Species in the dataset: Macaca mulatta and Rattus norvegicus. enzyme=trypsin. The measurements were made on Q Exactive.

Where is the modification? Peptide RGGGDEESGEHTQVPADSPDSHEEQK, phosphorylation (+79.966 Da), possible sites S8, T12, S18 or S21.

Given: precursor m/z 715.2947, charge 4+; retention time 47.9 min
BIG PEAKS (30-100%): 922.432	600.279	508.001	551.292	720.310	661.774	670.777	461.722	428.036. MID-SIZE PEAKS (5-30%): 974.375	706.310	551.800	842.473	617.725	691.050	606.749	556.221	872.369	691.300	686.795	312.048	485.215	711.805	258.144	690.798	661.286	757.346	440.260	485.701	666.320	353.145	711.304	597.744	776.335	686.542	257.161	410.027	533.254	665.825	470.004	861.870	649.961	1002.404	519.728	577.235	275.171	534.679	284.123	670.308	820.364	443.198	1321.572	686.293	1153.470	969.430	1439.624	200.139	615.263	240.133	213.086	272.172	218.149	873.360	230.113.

It sits on S18: RGGGDEESGEHTQVPADS[Phospho]PDSHEEQK. A modification at S18 accounts for y8 2+ at 485.215, y6 at 757.346 and y7 at 872.369, whereas one at S21 does not. Looking at b12 2+ at 606.749, b13 2+ at 670.777 and b14 2+ at 720.310, the match is with S18, not with T12. Compatible with b13 2+ at 670.777, b14 2+ at 720.310 and b10 at 974.375: S18. Not compatible: S8.

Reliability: very high
Interpreted peaks: b14 2+ 720.310 | b13-H2O 2+ 661.774 | b13 2+ 670.777 | b10 974.375 | y10-NH3 2+ 617.725 | parent-H3PO4 4+ iso1 691.050 | b12 2+ 606.749 | b11 2+ 556.221 | y7 872.369 | parent-H3PO4 4+ iso2 691.300 | y8 2+ 485.215 | b14-NH3 2+ 711.805 | y2-NH3 258.144 | parent-H3PO4 4+ 690.798 | y12-H3PO4 2+ 661.286 | y6 757.346 | b14-H2O 2+ 711.304 | b12-H2O 2+ 597.744 | y2-H2O 257.161 | y4 533.254 | b17 2+ 861.870 | b20-H3PO4 2+ 1002.404 | y9-H3PO4 2+ 519.728 | y10-H3PO4 2+ 577.235 | y2 275.171 | internal PAD 284.123 | y5 670.308 | b5 443.198 | y12-H3PO4 1321.572 | y10-H3PO4 1153.470 | y8 969.430 | b14 1439.624